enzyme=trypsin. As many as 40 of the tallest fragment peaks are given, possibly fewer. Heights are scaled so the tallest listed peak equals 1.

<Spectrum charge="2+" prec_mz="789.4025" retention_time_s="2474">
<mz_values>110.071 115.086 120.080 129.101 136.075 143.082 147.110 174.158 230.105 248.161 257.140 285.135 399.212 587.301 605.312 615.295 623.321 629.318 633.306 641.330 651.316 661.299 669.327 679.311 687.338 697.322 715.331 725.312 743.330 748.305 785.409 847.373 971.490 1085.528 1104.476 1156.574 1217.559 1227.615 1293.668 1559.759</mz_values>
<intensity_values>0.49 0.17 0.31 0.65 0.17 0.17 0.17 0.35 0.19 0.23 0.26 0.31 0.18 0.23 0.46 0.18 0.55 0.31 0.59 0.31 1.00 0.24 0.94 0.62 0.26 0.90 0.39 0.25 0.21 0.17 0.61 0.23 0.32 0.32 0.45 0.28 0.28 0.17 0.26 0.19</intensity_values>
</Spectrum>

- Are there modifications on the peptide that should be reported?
  None.

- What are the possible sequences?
  HFGENYVQELITK
Match probability: 0.99

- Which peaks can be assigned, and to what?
  y1-H2O+ at 129.10, H immonium at 110.07, b9+ at 1104.48, b2+ at 285.14, F immonium at 120.08, b10+ at 1217.56, a2+ at 257.14, y11+ at 1293.67, b7+ at 847.37, y2+ at 248.16, Y immonium at 136.08, b6+ at 748.31

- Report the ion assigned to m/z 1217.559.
  Peak m/z 1217.559 -> b10+: the first 10 residues (HFGENYVQEL), charge 1+.

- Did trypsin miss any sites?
  None.